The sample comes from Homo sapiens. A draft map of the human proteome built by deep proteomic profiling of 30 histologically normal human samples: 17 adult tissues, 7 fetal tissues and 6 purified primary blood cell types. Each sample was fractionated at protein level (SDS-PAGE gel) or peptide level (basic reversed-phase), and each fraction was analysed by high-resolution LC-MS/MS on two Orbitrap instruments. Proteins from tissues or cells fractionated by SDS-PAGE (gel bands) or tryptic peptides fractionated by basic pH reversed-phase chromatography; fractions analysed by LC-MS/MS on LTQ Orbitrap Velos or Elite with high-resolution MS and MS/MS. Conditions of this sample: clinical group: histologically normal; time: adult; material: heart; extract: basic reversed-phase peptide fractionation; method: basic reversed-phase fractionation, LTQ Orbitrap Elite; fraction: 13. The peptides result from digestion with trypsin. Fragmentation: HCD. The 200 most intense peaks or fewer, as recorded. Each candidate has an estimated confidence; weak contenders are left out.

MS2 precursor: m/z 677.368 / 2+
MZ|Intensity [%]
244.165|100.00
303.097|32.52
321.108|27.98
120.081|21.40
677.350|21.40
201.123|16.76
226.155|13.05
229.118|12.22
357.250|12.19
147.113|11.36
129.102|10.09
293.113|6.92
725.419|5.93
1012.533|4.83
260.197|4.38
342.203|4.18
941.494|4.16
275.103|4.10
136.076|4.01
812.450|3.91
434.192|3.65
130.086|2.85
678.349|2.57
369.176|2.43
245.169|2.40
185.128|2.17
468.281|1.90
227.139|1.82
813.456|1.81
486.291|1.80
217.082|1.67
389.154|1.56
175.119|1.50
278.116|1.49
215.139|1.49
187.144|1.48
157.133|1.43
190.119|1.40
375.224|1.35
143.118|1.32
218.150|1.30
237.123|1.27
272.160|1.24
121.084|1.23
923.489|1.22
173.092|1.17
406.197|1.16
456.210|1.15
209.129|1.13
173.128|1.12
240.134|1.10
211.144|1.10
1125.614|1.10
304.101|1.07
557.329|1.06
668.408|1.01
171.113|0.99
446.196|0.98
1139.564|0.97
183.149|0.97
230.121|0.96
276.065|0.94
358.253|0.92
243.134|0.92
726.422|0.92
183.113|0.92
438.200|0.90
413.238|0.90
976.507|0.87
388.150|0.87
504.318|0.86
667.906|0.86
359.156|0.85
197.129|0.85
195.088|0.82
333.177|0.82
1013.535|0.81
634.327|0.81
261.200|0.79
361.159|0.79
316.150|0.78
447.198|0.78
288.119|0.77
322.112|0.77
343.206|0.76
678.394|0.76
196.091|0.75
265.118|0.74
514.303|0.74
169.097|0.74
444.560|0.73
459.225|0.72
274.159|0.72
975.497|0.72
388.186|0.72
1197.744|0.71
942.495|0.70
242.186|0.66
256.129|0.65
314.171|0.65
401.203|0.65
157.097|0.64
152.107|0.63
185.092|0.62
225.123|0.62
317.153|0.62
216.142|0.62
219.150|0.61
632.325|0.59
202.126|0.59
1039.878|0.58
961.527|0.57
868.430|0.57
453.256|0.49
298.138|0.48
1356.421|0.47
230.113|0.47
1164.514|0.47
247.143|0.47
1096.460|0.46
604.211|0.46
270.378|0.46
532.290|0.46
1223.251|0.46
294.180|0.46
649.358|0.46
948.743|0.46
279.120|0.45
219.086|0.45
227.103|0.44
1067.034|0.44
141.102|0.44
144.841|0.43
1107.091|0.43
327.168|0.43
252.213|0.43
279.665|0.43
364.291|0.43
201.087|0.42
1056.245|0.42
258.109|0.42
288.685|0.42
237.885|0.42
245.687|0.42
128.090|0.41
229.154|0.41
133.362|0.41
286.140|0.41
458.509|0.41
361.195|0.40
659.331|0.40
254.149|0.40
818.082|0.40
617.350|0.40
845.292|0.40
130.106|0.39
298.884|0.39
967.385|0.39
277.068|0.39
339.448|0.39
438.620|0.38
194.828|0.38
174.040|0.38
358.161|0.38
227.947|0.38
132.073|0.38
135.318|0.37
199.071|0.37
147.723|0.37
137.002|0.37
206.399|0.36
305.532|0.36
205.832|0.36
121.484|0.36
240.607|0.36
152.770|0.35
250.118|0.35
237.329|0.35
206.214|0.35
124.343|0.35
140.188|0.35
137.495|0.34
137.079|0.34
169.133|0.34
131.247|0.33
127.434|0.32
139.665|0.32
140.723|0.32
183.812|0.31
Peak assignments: 129.102 -> y1-H2O, 130.086 -> y1-NH3, 130.106 -> y1-H2O isotope, 147.113 -> y1, 201.123 -> a2, 202.126 -> a2 isotope, 229.118 -> b2, 230.121 -> b2 isotope, 240.134 -> int(PAA), 242.186 -> y2-H2O, 256.129 -> int(SPA), 260.197 -> y2, 261.200 -> y2 isotope, 288.119 -> int(AQ(+0.98)S), 298.138 -> int(AEP), 314.171 -> int(LAQ(+0.98)), 327.168 -> int(SPAA), 342.203 -> b3, 343.206 -> b3 isotope, 357.250 -> y3, 358.253 -> y3 isotope, 369.176 -> int(PAAE), 401.203 -> int(LAQ(+0.98)S), 413.238 -> b4, 468.281 -> y4-H2O, 486.291 -> y4, 557.329 -> y5, 725.419 -> y7, 726.422 -> y7 isotope, 812.450 -> y8, 813.456 -> y8 isotope, 923.489 -> y9-H2O, 941.494 -> y9, 942.495 -> y9 isotope, 1012.533 -> y10, 1013.535 -> y10 isotope, 1125.614 -> y11
Top hit: DILAQ(+0.98)SPAAEPLK (0.99)
Formula: C60H100N14O21
Explained intensity: 26%
Cleavages seen: 10 of 12
Protein: Laminin subunit beta-1 (LAMB1, P07942)
Protein's organism: Homo sapiens
Observed mass: 1352.721 Da